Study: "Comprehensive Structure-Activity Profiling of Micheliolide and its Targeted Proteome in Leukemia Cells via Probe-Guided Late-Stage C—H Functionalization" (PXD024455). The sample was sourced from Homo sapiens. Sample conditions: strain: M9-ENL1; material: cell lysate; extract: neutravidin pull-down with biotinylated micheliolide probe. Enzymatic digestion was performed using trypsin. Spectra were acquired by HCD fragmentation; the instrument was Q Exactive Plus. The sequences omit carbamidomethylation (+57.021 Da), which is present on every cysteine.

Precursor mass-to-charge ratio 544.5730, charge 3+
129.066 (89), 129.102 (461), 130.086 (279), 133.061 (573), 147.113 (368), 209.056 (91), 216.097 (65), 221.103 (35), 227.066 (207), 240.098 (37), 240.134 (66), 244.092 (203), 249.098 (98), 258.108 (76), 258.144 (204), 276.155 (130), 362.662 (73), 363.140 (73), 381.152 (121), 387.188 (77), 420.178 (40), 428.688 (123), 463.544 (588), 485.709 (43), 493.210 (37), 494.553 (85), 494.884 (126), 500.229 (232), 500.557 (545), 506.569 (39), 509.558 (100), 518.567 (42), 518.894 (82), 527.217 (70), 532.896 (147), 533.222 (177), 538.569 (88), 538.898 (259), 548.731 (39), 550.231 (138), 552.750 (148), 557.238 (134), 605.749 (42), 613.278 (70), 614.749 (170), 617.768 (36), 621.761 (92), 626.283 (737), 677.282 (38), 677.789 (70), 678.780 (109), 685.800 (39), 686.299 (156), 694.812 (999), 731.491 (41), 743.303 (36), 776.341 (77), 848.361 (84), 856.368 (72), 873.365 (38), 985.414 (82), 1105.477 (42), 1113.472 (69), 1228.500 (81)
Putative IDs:
- DQHFRGDNEEQEK, 99%
Modified residues: none | Elemental formula: C66H98N22O27 | Monoisotopic mass: 1630.6972 Da | Precursor error: -0.0 ppm | Matched intensity: 65% | Precursor neutral mass: 1630.697 Da
Identified fragments:
147.113	y1
276.155	y2
776.341	y6
552.750	y9^2
626.283	y10^2
694.812	y11^2
463.544	y11^3
244.092	b2
381.152	b3
856.368	b7
428.688	b7^2
485.709	b8^2
550.231	b9^2
1228.500	b10
614.749	b10^2
678.780	b11^2
743.303	b12^2
129.102	y1-H2O
130.086	y1-NH3
258.144	y2-H2O
387.188	y3-NH3
873.365	y7-H2O
617.768	y10-NH3^2
686.299	y11-NH3^2
227.066	b2-NH3
363.140	b3-H2O
362.662	b6-NH3^2
420.178	b7-NH3^2
605.749	b10-H2O^2
216.097	a2
538.569	parent-H2O^3
538.898	parent-NH3^3
240.098	internal EQ-H2O
258.108	internal EQ